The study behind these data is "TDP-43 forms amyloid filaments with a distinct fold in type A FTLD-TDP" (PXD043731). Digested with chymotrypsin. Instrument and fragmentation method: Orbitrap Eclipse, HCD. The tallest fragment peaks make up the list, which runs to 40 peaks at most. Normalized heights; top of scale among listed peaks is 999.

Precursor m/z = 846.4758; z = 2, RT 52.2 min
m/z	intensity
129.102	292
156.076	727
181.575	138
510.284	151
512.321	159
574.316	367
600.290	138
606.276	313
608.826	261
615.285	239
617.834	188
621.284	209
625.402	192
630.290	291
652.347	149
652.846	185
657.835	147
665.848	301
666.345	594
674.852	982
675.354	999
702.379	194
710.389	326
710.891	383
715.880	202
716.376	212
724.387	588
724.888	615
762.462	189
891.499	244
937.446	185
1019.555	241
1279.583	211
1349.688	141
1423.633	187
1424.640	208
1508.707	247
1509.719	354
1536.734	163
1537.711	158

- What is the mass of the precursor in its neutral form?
  (m/z − 1.00728) × 2 = 1690.937 Da.

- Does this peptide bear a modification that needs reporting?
  No.

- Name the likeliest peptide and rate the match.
  KGQVVLHEQQSNVIL - secure

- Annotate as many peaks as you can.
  [(510.28, "b9 2+"), (512.32, "b5"), (574.32, "b10 2+"), (608.83, "b11-H2O 2+"), (617.83, "b11 2+"), (625.40, "b6"), (665.85, "b12-H2O 2+"), (666.35, "b12-NH3 2+"), (674.85, "b12 2+"), (675.35, "b12 2+ iso1"), (715.88, "b13-NH3 2+"), (716.38, "b13-NH3 2+ iso1"), (724.39, "b13 2+"), (724.89, "b13 2+ iso1"), (762.46, "b7"), (891.50, "b8"), (1019.56, "b9")]

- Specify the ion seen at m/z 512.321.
  That peak, m/z 512.321, is b5: the first 5 residues (KGQVV), charge 1+.

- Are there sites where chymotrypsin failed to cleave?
  It contains 1, located after L6.